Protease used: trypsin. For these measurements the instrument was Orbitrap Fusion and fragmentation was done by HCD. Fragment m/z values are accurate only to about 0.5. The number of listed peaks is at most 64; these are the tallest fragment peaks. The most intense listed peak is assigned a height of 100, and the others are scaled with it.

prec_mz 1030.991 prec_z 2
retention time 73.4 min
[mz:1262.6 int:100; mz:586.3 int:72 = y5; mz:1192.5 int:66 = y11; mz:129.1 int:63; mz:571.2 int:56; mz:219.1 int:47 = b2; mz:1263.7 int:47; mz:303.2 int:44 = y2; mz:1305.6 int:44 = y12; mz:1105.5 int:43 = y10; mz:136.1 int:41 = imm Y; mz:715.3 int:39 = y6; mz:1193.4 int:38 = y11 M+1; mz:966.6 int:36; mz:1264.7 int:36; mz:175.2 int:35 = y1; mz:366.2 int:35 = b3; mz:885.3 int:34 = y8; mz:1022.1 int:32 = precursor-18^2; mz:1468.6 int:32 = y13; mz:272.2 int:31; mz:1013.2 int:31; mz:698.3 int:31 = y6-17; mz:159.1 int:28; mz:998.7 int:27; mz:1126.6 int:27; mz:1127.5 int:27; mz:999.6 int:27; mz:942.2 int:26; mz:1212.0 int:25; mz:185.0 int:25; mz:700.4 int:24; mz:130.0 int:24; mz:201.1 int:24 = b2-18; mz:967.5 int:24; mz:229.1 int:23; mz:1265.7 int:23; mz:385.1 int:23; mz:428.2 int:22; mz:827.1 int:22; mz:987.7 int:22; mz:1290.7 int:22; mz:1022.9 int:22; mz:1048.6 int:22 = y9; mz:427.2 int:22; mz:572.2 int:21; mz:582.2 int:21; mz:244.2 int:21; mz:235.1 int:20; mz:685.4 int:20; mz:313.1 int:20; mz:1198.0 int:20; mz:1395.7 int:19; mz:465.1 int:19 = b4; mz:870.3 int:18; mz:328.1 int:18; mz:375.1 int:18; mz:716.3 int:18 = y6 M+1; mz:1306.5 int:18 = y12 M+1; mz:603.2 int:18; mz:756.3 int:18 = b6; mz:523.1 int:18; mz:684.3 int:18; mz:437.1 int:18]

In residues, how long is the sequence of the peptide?
Peptide length = 18 residues.

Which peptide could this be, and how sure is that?
1. M(+15.99)AFVQYLSGYAVEPADQR (confidence 99%)

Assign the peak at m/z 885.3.
Assignment for m/z 885.3: y8, i.e. the last 8 residues (AVEPADQR), charge 1+.

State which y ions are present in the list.
y1, y2, y5, y6, y8, y9, y10, y11, y12 and y13.

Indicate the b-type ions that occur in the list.
b2, b3, b4 and b6.

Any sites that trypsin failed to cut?
None were missed.